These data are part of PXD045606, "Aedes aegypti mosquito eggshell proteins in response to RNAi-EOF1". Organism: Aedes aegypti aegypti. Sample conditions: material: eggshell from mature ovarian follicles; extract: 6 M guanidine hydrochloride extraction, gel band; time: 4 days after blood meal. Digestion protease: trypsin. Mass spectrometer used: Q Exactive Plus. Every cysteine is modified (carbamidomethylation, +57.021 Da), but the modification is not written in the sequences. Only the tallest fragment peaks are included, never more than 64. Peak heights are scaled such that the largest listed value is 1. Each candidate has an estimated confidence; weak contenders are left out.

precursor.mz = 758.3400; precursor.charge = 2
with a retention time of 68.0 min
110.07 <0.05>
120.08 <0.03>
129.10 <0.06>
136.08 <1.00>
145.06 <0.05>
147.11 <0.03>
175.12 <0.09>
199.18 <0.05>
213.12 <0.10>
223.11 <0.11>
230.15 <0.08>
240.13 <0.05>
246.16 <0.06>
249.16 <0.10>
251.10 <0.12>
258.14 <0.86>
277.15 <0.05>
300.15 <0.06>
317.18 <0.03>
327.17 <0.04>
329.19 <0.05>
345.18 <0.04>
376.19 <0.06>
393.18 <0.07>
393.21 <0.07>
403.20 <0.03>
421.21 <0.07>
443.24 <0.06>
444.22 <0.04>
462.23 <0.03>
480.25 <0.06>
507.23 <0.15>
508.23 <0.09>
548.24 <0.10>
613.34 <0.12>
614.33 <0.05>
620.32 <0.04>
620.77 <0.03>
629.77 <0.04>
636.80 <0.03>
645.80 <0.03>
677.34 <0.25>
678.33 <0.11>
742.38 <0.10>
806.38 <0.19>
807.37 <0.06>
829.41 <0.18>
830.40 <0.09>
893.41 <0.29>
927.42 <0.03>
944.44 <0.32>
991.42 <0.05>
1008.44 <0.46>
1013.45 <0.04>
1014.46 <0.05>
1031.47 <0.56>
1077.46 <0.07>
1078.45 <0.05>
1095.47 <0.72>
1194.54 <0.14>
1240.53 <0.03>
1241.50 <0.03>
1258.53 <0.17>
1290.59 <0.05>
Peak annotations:
y1 +R: 175.12
y2 +A: 246.16
y4 +NM(+15.99): 507.23
y5 +L: 620.32
y6 +G: 677.34
y7 +E: 806.38
y8 +S: 893.41
y9 +D: 1008.44
y10 +S: 1095.47
y10^2+: 548.24
y11 +Y: 1258.53
y11^2+: 629.77
b2 +SG: 145.06
b3 +L: 258.14
b4 +Y: 421.21
y3-64: 329.19
y4-64: 443.24
y6-64: 613.34
y7-64: 742.38
y8-64: 829.41
y9-64: 944.44
y10-64: 1031.47
y10-18: 1077.46
y10-17: 1078.45
y11-64: 1194.54
y11-18: 1240.53
y11-17: 1241.50
y11-18^2+: 620.77
b3-18: 240.13
b4-18: 403.20
a3: 230.15
a4: 393.21
int YS-28: 223.11
int LY-28: 249.16
int YS: 251.10
int LY: 277.15
int EGL: 300.15
Imm-Y: 136.08
Rank 1: SGLYSDSEGLNM(+15.99)AR
Assignment confidence: 99%
Other possibilities: n/a
PTMs: oxidation on M12; Error: -1.1 ppm; Intensity explained: 83%; Bond coverage: 11 of 13; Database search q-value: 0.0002; Precursor neutral mass: 1514.665 Da; Order not fixed by the main ion series: S1-G2, N11-M12